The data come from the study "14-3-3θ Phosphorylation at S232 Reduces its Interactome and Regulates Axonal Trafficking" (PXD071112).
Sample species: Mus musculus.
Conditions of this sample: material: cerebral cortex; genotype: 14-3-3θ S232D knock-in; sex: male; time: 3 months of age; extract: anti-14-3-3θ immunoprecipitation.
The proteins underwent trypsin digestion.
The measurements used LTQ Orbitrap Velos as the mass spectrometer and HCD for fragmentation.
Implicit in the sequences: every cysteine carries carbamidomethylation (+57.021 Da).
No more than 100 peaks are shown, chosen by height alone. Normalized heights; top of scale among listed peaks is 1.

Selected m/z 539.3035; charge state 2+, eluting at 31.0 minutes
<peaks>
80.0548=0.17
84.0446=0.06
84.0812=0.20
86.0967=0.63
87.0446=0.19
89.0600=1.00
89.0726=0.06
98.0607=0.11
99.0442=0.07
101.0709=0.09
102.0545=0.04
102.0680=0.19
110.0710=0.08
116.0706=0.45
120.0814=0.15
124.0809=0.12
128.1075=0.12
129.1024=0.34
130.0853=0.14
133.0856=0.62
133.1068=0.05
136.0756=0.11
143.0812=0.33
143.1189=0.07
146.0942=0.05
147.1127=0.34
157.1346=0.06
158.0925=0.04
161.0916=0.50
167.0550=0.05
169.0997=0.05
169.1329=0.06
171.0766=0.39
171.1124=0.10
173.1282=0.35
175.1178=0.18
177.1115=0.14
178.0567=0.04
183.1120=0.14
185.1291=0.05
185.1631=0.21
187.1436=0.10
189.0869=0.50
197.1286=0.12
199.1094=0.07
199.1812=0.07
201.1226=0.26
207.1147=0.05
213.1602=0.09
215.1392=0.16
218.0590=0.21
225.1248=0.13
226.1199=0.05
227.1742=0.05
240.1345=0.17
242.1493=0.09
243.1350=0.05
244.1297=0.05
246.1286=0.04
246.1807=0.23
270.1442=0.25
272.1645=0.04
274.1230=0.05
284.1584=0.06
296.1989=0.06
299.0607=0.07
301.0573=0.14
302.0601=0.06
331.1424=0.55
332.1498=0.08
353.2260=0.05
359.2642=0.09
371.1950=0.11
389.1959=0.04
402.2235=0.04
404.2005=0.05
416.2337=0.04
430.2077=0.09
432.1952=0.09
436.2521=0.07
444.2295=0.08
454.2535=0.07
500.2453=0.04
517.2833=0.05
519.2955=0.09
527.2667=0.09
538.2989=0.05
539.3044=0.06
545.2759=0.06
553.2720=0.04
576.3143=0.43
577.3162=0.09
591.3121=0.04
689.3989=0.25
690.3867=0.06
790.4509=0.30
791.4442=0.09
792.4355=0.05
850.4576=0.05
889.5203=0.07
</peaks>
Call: TSSLLACVVK
Estimated confidence: 0.98
Molecular formula: C46H84N12O15S | Theoretical neutral mass: 1076.5900 Da | Error: +2.3 ppm | Share of listed intensity explained: 34% | Bonds covered: 5 of 9 | Protein match: Protein transport protein Sec31B (Sec31b, Q3TZ89) | Position in protein: 604-613
Peak identities: 147.1127 = y(1) | 246.1807 = y(2) | 576.3143 = y(5) | 689.3989 = y(6) | 889.5203 = y(8) | 189.0869 = b(2) | 129.1024 = y(1)-H2O | 130.0853 = y(1)-NH3 | 436.2521 = y(8)-H2O++ | 171.0766 = b(2)-H2O | 371.1950 = b(4)-H2O | 161.0916 = a(2) | 539.3044 = prec++ | 331.1424 = internal-ACV | 430.2077 = internal-ACVV | 444.2295 = internal-LACV | 84.0812 = imm K-NH3 | 86.0967 = imm L/I | 577.3162 = y(5) M+1